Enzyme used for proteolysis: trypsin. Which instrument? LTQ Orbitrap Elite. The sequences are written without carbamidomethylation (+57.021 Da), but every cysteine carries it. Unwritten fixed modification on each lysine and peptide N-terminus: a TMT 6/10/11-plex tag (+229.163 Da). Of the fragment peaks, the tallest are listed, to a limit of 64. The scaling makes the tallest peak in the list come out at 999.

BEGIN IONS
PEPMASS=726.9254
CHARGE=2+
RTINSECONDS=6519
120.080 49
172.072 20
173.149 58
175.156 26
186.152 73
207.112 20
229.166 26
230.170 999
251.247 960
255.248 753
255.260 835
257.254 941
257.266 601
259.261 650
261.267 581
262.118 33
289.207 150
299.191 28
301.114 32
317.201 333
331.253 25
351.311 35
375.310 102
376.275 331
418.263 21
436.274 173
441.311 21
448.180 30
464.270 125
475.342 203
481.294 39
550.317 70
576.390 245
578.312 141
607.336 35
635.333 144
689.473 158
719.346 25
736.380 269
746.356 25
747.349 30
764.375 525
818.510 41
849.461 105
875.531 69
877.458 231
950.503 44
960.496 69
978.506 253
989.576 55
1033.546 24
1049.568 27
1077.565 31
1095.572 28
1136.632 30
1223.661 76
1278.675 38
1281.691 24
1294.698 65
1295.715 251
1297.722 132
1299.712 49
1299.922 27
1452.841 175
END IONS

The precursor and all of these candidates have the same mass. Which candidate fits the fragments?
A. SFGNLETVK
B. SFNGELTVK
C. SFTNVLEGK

Choice B, SFNGELTVK. b and y ions that find a matching peak: 12 for A, 15 for B and 6 for C.

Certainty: secure, 99%
Annotated peaks:
120.080,imm(F)
230.170,intact tag
289.207,a1+
301.114,int. NGE
317.201,b1+
376.275,y1+
436.274,a2+
448.180,int. FNGE
464.270,b2+
475.342,y2+
550.317,a3+
576.390,y3+
578.312,b3+
607.336,a4+
635.333,b4+
689.473,y4+
736.380,a5+
747.349,b5-NH3+
764.375,b5+
818.510,y5+
849.461,a6+
875.531,y6+
877.458,b6+
960.496,b7-H2O+
978.506,b7+
989.576,y7+
1077.565,b8+
1452.841,parent+